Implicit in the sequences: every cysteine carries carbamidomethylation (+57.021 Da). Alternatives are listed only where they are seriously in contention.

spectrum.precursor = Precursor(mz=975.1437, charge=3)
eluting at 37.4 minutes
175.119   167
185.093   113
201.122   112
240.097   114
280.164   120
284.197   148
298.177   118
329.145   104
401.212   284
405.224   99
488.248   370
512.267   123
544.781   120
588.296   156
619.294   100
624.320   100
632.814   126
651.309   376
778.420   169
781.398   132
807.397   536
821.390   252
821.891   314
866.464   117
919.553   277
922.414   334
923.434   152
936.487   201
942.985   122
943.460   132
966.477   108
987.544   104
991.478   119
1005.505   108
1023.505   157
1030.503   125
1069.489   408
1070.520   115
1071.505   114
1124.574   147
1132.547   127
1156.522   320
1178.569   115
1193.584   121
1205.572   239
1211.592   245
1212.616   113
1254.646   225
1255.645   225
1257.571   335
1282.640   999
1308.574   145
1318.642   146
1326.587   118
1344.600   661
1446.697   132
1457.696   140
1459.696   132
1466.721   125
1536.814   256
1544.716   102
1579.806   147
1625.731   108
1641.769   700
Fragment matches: 175.119 (y(1) +R) | 401.212 (y(3) +PE) | 488.248 (y(4) +S) | 651.309 (y(5) +Y) | 807.397 (y(7) +GV) | 922.414 (y(8) +D) | 1069.489 (y(9) +F) | 1156.522 (y(10) +S) | 1257.571 (y(11) +T) | 1344.600 (y(12) +S) | 1457.696 (y(13) +L) | 1544.716 (y(14) +S) | 1641.769 (y(15) +P) | 821.390 (y(15)(2+)) | 405.224 (b(3) +TFR) | 778.420 (b(6) +PYI) | 936.487 (b(8) +SA) | 512.267 (b(9)(2+) +S) | 1124.574 (b(10) +T) | 1211.592 (b(11) +S) | 1282.640 (b(12) +A) | 1466.721 (b(14) +PS) | 1579.806 (b(15) +L) | 1326.587 (y(12)-H2O) | 1005.505 (b(9)-H2O) | 1193.584 (b(11)-H2O) | 632.814 (b(12)-H2O(2+)) | 781.398 (b(15)-H2O(2+)) | 1254.646 (a(12)) | 185.093 (internal-PS) | 201.122 (internal-IS) | 280.164 (internal-PSL-H2O) | 298.177 (internal-PSL) | 821.891 (y(15)(2+) isotope) | 1255.645 (a(12) isotope)
Proposed peptide: TFRPYISASTSAPSLSTSFDGVYSPER (0.99)
Modifications: none
Elemental formula: C130H195N33O44
Theoretical neutral mass: 2922.4036 Da
Explained intensity: 69%
Measured neutral mass: 2922.409 Da
Order not shown by the fragments: T1-R3, P4-I6, S7-A8, G21-V22, P25-E26

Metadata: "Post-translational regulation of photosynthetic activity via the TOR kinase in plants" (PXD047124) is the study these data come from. In terms of species, the sample is from Nicotiana benthamiana. Experimental condition: material: leaf; treatment: biotin labelling; extract: streptavidin enrichment of biotinylated proteins. Proteins were cut into peptides with trypsin. Acquisition: HCD on Q Exactive.